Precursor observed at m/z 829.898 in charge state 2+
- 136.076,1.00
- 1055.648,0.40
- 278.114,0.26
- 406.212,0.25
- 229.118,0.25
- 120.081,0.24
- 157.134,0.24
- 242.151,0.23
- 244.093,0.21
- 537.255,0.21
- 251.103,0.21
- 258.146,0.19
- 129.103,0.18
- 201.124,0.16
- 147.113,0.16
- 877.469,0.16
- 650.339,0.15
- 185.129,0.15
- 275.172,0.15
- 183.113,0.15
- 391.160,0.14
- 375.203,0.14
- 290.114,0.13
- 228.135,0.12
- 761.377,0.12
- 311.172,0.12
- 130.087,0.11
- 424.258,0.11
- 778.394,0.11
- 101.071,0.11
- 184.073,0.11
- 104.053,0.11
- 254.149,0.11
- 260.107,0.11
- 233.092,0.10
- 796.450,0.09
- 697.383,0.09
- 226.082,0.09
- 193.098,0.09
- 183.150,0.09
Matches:
* IDYNEFVQLMMQK (prob. 0.99)
Elemental formula: C74H115N17O22S2
Theoretical neutral mass: 1657.7844 Da
Source protein: Calmodulin (cmd-1, P61859)
Protein positions: 137-149
Species: Neurospora crassa
Labelled peaks:
147.11,y1 +K
275.17,y2 +Q
406.21,y3 +M
537.26,y4 +M
650.34,y5 +L
778.39,y6 +Q
877.47,y7 +V
229.12,b2 +ID
129.10,y1-H2O
130.09,y1-NH3
258.15,y2-NH3
761.38,y6-NH3
201.12,a2
226.08,NE-H2O internal
228.14,VQ internal
242.15,QL internal
244.09,NE internal
260.11,MQ internal
278.11,YN internal
375.20,FVQ internal
391.16,NEF internal
101.07,immonium Q
104.05,immonium M
120.08,immonium F
136.08,immonium Y

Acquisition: Organism(s): Neurospora crassa. Experimental condition: strain: FGSC 2489; genotype: wild type; medium: Vogel's salts, pre-grown on 2% sucrose; treatment: D-galacturonic acid + L-rhamnose; dose: 1 mM each; time: 2 minute. Proteins were cut into peptides with trypsin. The peptides were measured on Q Exactive.